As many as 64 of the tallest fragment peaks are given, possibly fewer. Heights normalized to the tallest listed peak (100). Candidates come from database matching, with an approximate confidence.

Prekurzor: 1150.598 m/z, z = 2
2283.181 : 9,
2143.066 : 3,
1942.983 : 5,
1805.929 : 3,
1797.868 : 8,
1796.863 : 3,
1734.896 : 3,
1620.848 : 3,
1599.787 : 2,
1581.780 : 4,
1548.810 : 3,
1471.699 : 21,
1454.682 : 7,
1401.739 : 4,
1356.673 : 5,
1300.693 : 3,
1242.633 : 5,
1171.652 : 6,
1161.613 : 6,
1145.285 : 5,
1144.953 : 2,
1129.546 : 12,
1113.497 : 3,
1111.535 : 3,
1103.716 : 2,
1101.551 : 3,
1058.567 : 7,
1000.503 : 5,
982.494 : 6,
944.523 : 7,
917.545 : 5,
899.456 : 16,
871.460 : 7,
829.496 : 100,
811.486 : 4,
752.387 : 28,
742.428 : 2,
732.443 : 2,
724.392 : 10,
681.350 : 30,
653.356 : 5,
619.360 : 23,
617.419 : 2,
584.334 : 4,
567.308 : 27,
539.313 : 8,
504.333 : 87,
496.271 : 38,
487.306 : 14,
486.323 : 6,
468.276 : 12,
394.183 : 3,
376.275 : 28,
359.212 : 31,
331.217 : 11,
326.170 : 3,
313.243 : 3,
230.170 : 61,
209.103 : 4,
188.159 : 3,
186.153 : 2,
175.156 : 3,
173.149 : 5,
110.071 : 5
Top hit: (+229.16)-EHANAFTELNDPIDQK(+229.16) - 99%
Mods: a TMT 6/10/11-plex tag on the N-terminus and a TMT 6/10/11-plex tag on K16; Chemical formula: C95[13C]8H160N24[15N]2O33; Intensity explained: 88%; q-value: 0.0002; Taxon: Staphylococcus aureus; Precursor neutral mass: 2299.181 Da; Stretches of unproven order: none
Labelled peaks: 829.496 y(5), 504.333 y(2), 230.170 whole tag, 496.271 b(2), 359.212 b(1), 681.350 b(4), 376.275 y(1), 752.387 b(5), 567.308 b(3), 619.360 y(3), 1471.699 b(11), 899.456 b(6), 487.306 y(2)-NH3, 1129.546 b(8), 468.276 a(2), 331.217 a(1), 724.392 a(5), 539.313 a(3), 871.460 a(6), 944.523 y(6), 1058.567 y(7), 1454.682 b(11)-NH3, 982.494 b(7)-H2O, 1171.652 y(8), 486.323 y(2)-H2O, 110.071 Imm-H, 1242.633 b(9), 1000.503 b(7), 653.356 a(4), 1356.673 b(10), 1401.739 y(10), 811.486 y(5)-H2O, 209.103 internal HA, 1111.535 b(8)-H2O, 1548.810 y(11), 1300.693 y(9), 394.183 internal HANA, 1796.863 b(14), 1101.551 a(8), 326.170 internal DPI, 732.443 y(4)

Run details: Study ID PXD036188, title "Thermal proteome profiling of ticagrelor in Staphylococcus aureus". Derived from Staphylococcus aureus. Conditions of this sample: tmt mix: ticagrelor doses and temperatures (2D thermal proteome profiling). The digesting enzyme was trypsin. Analysis was carried out on Q Exactive.